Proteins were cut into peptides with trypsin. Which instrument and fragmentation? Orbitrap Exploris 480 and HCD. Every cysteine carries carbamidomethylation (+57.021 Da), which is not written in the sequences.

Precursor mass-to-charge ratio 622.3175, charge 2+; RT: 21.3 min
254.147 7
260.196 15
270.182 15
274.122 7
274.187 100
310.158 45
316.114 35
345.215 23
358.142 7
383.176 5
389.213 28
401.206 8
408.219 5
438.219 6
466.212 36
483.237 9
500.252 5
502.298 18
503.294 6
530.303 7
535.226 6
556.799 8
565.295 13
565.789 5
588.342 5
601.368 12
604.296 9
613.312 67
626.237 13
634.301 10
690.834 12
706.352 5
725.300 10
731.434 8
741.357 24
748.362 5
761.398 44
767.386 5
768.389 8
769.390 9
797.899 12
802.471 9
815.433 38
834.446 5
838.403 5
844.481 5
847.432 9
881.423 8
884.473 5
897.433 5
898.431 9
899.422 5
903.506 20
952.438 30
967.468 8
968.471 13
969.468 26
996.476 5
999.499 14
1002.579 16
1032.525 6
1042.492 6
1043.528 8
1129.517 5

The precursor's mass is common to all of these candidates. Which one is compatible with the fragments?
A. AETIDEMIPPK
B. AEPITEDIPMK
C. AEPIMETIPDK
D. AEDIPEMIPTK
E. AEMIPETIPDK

Which one? D, AEDIPEMIPTK. Compare the matched b and y ions: 1 for A, 1 for B, 1 for C, 7 for D and 1 for E.

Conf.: high
Interpreted peaks: 345.215 -> y(3) | 815.433 -> y(7) | 408.219 -> y(7)^2 | 1043.528 -> y(9) | 316.114 -> b(3) | 899.422 -> b(8) | 996.476 -> b(9) | 881.423 -> b(8)-H2O | 968.471 -> a(9) | 613.312 -> prec-H2O^2 | 358.142 -> internal PEM